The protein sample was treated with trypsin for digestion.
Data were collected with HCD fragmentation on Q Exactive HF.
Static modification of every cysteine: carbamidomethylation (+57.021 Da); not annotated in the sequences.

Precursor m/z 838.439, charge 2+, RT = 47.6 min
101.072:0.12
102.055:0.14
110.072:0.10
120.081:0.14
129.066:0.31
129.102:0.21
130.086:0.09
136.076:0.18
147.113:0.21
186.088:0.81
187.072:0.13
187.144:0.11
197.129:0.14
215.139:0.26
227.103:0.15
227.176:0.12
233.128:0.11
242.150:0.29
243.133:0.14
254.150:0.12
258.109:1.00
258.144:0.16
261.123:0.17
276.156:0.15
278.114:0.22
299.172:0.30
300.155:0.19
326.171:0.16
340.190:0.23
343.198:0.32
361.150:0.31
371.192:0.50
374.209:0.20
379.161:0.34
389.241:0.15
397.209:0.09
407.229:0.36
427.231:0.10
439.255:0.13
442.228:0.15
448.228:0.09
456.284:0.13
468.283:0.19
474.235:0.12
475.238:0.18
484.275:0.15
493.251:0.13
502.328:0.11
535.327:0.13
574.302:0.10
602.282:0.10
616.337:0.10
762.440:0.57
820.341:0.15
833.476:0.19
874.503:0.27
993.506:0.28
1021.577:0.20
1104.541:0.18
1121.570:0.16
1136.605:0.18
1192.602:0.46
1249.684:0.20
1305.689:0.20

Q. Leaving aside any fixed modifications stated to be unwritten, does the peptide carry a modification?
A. No, none.

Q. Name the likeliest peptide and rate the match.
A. AGEILAQCAPYLIEK [99%]

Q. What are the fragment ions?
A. 147.113 -> y1, 276.156 -> y2, 389.241 -> y3, 502.328 -> y4, 762.440 -> y6, 833.476 -> y7, 993.506 -> y8, 1121.570 -> y9, 1192.602 -> y10, 1305.689 -> y11, 129.066 -> b2, 258.109 -> b3, 371.192 -> b4, 484.275 -> b5, 129.102 -> y1-H2O, 130.086 -> y1-NH3, 258.144 -> y2-H2O, 1104.541 -> y9-NH3, 101.072 -> a2, 343.198 -> a4, 456.284 -> a5, 300.155 -> GEI internal, 374.209 -> PYL internal, 616.337 -> PYLIE internal, 102.055 -> imm(E), 136.076 -> imm(Y)

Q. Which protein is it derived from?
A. T-complex protein 1 subunit gamma (CCT3, P39077), residues 100 to 114.

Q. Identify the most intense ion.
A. The ion b3 gives the peak at m/z 258.109; it corresponds to the first 3 residues (AGE), charge 1+.

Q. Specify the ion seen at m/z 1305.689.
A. It is y11 at m/z 1305.689: the last 11 residues (LAQCAPYLIEK), charge 1+.

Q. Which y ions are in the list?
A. y1, y2, y3, y4, y6, y7, y8, y9, y10 and y11.